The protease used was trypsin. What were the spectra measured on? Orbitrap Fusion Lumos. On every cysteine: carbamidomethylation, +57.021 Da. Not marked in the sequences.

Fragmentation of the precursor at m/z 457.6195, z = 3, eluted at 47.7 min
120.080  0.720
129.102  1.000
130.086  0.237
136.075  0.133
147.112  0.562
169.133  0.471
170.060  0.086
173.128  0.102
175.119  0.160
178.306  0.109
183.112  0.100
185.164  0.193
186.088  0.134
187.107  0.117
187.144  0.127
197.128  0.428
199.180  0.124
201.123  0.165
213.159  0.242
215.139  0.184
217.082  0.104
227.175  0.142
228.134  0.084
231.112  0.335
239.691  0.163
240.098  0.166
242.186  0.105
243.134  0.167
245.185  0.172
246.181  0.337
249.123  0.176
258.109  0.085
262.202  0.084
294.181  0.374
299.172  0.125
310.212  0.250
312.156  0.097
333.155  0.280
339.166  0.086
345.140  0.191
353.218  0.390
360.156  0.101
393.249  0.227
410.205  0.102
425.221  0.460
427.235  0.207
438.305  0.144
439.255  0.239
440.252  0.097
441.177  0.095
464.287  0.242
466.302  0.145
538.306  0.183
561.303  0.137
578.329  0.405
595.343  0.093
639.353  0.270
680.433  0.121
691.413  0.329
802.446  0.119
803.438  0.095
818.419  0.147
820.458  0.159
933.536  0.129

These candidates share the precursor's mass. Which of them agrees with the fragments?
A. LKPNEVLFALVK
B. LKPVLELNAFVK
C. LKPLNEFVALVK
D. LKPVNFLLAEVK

Result: B, LKPVLELNAFVK.

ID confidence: 99%
Fragment assignments: 147.112 (y1+), 246.181 (y2+), 393.249 (y3+), 197.128 (y3++), 464.287 (y4+), 578.329 (y5+), 691.413 (y6+), 820.458 (y7+), 933.536 (y8+), 242.186 (b2+), 438.305 (b4+), 680.433 (b6+), 129.102 (y1-H2O+), 130.086 (y1-NH3+), 561.303 (y5-NH3+), 802.446 (y7-H2O+), 299.172 (int LNA), 310.212 (int PVL), 333.155 (int NAF), 439.255 (int PVLE), 120.080 (Imm-F)